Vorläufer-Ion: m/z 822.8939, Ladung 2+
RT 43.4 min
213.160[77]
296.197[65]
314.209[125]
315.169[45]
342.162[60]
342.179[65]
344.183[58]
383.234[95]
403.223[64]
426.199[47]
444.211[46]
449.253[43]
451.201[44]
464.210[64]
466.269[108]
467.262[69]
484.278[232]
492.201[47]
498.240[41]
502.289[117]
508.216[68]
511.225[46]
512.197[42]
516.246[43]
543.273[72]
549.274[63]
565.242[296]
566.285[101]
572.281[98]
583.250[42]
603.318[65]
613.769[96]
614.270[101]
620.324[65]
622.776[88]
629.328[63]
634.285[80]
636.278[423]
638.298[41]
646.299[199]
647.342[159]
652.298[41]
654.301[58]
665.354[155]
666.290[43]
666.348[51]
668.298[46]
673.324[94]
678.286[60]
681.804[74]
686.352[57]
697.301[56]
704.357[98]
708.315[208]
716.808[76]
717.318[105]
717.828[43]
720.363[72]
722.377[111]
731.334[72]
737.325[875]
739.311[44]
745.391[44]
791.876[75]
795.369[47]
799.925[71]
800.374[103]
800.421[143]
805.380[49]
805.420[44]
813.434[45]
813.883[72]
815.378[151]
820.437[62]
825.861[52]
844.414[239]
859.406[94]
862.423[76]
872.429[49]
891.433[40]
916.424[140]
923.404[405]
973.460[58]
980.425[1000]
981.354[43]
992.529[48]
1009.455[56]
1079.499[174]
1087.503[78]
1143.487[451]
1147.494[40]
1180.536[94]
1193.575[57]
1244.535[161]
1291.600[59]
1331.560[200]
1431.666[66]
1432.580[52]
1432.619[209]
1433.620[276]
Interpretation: IVTSTYGWTANM(+15.99)ER [0.99]
Modified residues: oxidation on M12; Molecular formula: C71H109N19O24S; Theoretical neutral mass: 1643.7614 Da; Intensity explained: 60%; Backbone bonds with an ion: 10 of 13; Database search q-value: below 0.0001; Precursor neutral mass: 1643.773 Da; Cleavage: one end was not made by the enzyme
Ion assignments:
mz,ion
213.160,b2
296.197,b3-H2O
314.209,b3
383.234,b4-H2O
451.201,y3
484.278,b5-H2O
502.289,b5
565.242,y4
572.281,y5-CH4SO
613.769,y10-H2O++
614.270,y10-NH3++
622.776,y10++
634.285,y11-CH4SO++
636.278,y5
647.342,b6-H2O
665.354,b6
666.290,y11++
673.324,y6-CH4SO
704.357,b7-H2O
716.808,y12++
722.377,b7
737.325,y6
813.883,p-H2O++
859.406,y7-CH4SO
916.424,y8-CH4SO
923.404,y7
980.425,y8
1079.499,y9-CH4SO
1143.487,y9
1180.536,y10-CH4SO
1244.535,y10
1331.560,y11
1432.619,y12
1433.620,y12 isotope

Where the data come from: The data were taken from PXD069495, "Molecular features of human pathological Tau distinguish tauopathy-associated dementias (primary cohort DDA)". Sample: Homo sapiens. Recorded for this sample: material: cerebral cortex; clinical group: chronic traumatic encephalopathy; extract: sarkosyl-insoluble fraction. The protease used was trypsin. Acquisition was done on timsTOF Pro.